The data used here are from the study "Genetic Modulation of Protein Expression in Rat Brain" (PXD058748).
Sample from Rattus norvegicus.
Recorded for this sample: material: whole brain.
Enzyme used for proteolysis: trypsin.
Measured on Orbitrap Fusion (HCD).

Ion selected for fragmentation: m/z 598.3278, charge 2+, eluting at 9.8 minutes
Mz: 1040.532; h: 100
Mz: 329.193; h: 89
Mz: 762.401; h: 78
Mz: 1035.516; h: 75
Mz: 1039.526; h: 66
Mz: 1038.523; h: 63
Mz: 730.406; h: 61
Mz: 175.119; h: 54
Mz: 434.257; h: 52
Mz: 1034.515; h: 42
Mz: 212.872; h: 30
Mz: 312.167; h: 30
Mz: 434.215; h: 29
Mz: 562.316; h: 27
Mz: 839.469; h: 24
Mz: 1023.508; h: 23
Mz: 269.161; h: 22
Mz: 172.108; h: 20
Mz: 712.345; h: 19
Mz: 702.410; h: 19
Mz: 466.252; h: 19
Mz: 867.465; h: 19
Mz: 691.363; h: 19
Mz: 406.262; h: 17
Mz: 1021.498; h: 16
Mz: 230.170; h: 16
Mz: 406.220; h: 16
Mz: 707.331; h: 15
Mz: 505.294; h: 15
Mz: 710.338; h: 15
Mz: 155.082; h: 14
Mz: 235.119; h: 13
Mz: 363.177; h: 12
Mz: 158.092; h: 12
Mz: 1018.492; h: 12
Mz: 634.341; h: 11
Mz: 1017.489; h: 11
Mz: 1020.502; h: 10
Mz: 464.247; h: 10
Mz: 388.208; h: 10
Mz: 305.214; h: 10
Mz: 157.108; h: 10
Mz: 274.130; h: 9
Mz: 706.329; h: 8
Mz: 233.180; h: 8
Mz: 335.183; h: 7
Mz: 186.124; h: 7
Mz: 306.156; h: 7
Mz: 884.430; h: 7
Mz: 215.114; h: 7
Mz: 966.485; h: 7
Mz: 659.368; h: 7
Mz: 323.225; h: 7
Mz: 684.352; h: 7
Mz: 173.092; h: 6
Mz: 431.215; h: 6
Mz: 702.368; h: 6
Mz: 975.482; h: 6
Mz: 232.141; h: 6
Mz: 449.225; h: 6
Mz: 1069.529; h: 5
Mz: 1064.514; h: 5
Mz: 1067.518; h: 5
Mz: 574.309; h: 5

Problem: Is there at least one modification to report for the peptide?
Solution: Reportable modification: yes; a TMTpro tag on the N-terminus.

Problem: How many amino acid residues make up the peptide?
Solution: Number of residues: 9.

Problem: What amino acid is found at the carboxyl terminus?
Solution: The residue is arginine (R).

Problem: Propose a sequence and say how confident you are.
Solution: [+304.2071]-EAGPAHPGR, 0.99

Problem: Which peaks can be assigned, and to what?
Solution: 157.108 = y1-18 | 158.092 = y1-17 | 175.119 = y1 | 215.114 = y2-17 | 232.141 = y2 | 305.214 = intact tag | 306.156 = internal-PAH | 312.167 = y3-17 | 329.193 = y3 | 363.177 = internal-GPAH | 406.262 = a1 | 434.257 = b1 | 449.225 = y4-17 | 466.252 = y4 | 505.294 = b2 | 562.316 = b3 | 634.341 = y6 | 659.368 = b4 | 691.363 = y7 | 702.410 = a5 | 730.406 = b5 | 762.401 = y8 | 839.469 = a6 | 867.465 = b6

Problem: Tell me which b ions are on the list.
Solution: b1, b2, b3, b4, b5 and b6.

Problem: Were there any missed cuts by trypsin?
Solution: No site was missed.

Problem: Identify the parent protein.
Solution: IQ motif and Sec7 domain ArfGEF 2 (Iqsec2, A0A8I6GKX8), residues 174 to 182.